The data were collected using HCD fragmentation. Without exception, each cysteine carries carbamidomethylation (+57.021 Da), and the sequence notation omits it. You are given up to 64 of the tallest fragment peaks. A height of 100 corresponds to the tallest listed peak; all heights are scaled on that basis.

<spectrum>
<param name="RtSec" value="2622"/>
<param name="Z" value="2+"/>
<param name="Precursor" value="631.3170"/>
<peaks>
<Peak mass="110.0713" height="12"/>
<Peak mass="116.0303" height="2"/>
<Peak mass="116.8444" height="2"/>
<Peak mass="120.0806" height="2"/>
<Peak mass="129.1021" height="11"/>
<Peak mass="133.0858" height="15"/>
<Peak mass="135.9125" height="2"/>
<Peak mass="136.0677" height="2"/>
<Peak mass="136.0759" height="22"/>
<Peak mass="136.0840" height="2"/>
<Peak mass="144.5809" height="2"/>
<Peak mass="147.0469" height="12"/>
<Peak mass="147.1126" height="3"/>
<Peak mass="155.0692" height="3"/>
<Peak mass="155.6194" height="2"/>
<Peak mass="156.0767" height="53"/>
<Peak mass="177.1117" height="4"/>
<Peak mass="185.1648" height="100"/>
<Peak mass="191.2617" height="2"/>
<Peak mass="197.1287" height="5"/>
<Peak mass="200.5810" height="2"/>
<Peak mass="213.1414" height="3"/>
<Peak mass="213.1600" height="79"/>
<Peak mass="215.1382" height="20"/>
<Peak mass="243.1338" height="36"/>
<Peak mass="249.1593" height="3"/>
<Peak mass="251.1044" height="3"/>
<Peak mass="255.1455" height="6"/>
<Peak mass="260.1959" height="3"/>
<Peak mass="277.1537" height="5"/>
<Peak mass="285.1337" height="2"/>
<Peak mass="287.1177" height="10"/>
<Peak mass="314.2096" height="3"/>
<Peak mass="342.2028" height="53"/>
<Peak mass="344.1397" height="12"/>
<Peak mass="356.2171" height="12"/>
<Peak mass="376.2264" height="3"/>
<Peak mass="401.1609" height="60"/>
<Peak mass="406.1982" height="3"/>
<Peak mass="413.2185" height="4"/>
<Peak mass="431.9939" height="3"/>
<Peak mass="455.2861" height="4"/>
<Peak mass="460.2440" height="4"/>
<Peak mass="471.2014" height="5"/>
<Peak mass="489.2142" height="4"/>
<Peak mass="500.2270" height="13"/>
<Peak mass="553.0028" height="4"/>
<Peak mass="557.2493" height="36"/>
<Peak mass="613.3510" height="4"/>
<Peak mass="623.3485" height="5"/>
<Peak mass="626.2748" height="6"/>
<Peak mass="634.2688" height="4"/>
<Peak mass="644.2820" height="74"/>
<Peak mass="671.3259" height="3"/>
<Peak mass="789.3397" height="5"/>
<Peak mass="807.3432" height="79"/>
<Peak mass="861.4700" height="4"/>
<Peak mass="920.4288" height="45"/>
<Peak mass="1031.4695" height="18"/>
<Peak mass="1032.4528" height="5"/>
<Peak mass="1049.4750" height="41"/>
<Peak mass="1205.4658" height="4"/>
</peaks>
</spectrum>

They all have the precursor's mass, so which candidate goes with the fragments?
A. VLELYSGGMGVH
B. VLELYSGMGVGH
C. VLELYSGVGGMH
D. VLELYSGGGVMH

C, that is, VLELYSGVGGMH.

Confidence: very strong, 99%
Annotated peaks: 185.1648 (a2), 213.1600 (b2), 807.3432 (y8), 644.2820 (y7), 401.1609 (y4), 156.0767 (y1), 342.2028 (b3), 920.4288 (y9), 1049.4750 (y10), 557.2493 (y6), 243.1338 (internal LE), 136.0759 (imm Y), 215.1382 (internal LE-CO), 1031.4695 (y10-H2O), 500.2270 (y5), 344.1397 (y3), 110.0713 (imm H), 356.2171 (internal LEL), 287.1177 (y2), 626.2748 (y7-H2O), 277.1537 (internal LY), 789.3397 (y8-H2O), 455.2861 (b4), 861.4700 (b8), 249.1593 (internal LY-CO), 314.2096 (a3), 251.1044 (internal YS), 406.1982 (internal ELY)